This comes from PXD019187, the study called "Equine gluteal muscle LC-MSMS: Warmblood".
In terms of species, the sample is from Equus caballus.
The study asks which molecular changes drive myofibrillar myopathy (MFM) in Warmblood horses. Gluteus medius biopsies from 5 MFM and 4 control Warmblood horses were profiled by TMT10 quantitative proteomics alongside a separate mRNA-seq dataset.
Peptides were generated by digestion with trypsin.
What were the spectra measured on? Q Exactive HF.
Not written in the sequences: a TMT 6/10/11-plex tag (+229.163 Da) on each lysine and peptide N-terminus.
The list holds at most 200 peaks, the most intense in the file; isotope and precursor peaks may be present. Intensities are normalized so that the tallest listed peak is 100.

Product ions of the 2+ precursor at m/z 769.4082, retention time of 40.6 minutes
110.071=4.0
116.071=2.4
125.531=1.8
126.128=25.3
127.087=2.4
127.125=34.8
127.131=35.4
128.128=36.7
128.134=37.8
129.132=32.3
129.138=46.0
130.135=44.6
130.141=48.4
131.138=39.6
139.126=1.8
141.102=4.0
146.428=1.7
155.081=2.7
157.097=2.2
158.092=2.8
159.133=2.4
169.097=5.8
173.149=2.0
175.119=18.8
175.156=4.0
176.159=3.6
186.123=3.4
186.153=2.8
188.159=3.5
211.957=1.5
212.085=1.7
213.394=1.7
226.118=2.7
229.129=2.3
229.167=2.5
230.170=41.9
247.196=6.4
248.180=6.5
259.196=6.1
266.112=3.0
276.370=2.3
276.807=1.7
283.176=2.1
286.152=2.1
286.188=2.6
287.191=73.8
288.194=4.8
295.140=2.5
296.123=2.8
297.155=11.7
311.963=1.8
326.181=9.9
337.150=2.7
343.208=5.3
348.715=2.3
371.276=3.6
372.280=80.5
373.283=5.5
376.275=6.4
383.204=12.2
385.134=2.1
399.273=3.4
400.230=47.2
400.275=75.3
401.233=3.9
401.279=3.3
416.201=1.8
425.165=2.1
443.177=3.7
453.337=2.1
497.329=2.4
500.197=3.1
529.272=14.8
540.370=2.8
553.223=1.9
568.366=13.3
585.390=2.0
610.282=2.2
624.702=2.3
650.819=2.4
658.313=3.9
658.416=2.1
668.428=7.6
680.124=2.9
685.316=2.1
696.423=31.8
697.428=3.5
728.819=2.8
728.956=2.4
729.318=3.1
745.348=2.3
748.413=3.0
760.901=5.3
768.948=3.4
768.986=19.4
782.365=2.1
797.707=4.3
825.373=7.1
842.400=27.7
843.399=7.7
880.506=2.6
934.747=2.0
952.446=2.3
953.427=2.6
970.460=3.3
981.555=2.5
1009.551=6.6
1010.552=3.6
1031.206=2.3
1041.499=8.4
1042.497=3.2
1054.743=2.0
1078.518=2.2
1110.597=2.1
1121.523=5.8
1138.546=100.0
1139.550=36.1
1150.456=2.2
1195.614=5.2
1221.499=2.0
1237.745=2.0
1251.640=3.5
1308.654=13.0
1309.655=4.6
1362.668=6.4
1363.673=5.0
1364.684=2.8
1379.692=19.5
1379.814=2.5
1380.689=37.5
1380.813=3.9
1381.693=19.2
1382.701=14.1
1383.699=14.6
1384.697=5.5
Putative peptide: GIPAQPSEEGPAR
Confidence: 99%
Modifications: only the fixed ones | Calculated mass: 1536.8099 Da | Error: -5.2 ppm | Share of listed intensity explained: 78% | Backbone bonds with an ion: 11 of 12 | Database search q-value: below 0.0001 | Species: Equus caballus | Order taken from the database: P11-A12
Fragment annotation: 126.128 (reporter ion) | 127.087 (int GP-CO) | 127.125 (reporter ion) | 127.131 (reporter ion) | 128.128 (reporter ion) | 128.134 (reporter ion) | 129.132 (reporter ion) | 129.138 (reporter ion) | 130.135 (reporter ion) | 130.141 (reporter ion) | 131.138 (reporter ion) | 141.102 (int PA-CO) | 155.081 (int GP) | 158.092 (y1-NH3) | 169.097 (int PA) | 175.119 (y1) | 226.118 (int QP) | 229.129 (y2-NH3) | 230.170 (intact tag) | 259.196 (a1) | 287.191 (b1) | 288.194 (b1 M+1) | 297.155 (int PAQ) | 326.181 (y3-NH3) | 343.208 (y3) | 372.280 (a2) | 373.283 (a2 M+1) | 383.204 (y4-NH3) | 400.230 (y4) | 400.275 (b2) | 401.233 (y4 M+1) | 401.279 (b2 M+1) | 443.177 (int PSEE) | 497.329 (b3) | 500.197 (int PSEEG) | 529.272 (y5) | 540.370 (a4) | 568.366 (b4) | 610.282 (int PAQPSE) | 658.313 (y6) | 668.428 (a5) | 696.423 (b5) | 697.428 (b5 M+1) | 745.348 (y7) | 760.901 (p-NH3(2+)) | 825.373 (y8-NH3) | 842.400 (y8) | 843.399 (y8 M+1) | 880.506 (b7) | 952.446 (y9-H2O) | 953.427 (y9-NH3) | 970.460 (y9) | 981.555 (a8) | 1009.551 (b8) | 1010.552 (b8 M+1) | 1041.499 (y10) | 1042.497 (y10 M+1) | 1121.523 (y11-NH3) | 1138.546 (y11) | 1139.550 (y11 M+1) | 1195.614 (b10) | 1251.640 (y12)